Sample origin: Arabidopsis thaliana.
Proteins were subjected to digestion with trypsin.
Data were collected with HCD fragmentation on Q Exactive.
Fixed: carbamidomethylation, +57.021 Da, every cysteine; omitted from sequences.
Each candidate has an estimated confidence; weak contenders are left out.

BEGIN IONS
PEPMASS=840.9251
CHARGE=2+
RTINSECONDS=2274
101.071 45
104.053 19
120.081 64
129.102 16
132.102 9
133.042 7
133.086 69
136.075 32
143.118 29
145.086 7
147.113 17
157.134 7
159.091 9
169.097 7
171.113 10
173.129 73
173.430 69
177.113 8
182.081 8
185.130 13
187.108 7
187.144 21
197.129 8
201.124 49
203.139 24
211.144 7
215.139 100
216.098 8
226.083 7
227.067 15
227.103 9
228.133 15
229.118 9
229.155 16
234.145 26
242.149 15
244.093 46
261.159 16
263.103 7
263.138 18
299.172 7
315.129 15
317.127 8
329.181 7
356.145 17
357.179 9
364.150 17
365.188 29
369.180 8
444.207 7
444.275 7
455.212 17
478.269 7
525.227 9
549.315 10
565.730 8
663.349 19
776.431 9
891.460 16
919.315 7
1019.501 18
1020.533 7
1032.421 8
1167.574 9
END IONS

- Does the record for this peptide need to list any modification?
  No, none.

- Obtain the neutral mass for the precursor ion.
  1679.836 Da, i.e. (m/z − 1.00728) × 2.

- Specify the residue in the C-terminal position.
  It is lysine (K).

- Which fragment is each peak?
  173.129 = a2 | 120.081 = F immonium | 201.124 = b2 | 101.071 = Q immonium | 365.188 = y3 | 234.145 = y2 | 104.053 = M immonium | 663.349 = y6 | 147.113 = y1 | 891.460 = y8 | 129.102 = y1-H2O | 315.129 = int. QDA | 357.179 = int. LQD | 776.431 = y7 | 299.172 = int. LNA | 329.181 = b3 | 444.207 = b4 | 478.269 = y4

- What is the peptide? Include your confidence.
  1) SLQDAFQDLNALMSK, probability 0.90